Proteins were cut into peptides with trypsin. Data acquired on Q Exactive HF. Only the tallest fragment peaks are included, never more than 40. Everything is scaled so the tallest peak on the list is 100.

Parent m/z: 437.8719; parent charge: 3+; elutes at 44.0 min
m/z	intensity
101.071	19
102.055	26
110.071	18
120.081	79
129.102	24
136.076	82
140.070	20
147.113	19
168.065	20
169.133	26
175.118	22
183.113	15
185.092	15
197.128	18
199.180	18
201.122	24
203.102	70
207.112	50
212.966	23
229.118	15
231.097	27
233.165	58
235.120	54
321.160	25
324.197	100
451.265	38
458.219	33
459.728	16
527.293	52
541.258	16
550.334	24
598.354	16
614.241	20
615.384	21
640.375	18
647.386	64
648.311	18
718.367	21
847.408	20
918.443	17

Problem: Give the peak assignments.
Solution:
147.113 → y1
321.160 → y2
458.219 → y3
718.367 → y5
847.408 → y6
918.443 → y7
459.728 → y7 2+
541.258 → y8 2+
231.097 → b2
129.102 → y1-H2O
203.102 → a2
102.055 → imm E
110.071 → imm H
120.081 → imm F
136.076 → imm Y

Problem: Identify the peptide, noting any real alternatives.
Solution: TEYAEFLHC[Propionamide]K 99%